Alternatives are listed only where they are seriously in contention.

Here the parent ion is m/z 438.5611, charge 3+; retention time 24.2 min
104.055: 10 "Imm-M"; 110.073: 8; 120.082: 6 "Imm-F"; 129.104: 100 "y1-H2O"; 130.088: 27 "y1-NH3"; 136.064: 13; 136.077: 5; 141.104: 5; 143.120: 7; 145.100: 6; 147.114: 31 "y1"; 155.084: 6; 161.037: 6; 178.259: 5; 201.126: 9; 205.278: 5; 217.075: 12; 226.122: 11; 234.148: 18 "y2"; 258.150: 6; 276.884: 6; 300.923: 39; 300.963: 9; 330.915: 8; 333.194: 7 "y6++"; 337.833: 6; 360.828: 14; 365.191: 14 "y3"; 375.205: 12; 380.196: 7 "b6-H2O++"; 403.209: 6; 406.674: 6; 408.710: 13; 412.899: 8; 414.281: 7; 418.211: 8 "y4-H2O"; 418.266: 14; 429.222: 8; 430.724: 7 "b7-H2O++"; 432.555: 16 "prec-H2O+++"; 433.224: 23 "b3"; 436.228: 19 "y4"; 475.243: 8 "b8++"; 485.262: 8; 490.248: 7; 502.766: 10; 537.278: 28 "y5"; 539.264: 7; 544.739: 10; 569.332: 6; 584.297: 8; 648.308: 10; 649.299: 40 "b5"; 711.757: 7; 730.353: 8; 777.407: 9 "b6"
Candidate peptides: {"RFETDKTAMSK": "firm"}
Calculated monoisotopic mass: 1312.6445 Da
Bonds covered: 7 of 10
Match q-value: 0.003
Taxon: Carnobacterium maltaromaticum
Measured neutral mass: 1312.661 Da

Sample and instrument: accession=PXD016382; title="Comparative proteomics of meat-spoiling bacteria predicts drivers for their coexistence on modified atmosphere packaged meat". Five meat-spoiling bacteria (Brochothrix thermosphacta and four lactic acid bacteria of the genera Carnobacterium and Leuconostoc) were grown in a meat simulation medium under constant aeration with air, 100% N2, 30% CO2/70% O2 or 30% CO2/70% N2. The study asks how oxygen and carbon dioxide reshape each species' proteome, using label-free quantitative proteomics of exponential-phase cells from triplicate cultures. Conditions of this sample: material: bacterial cells; medium: meat simulation medium; time: exponential growth phase. Digestion enzyme: trypsin. Precursors were fragmented using HCD; instrument: Q Exactive HF-X.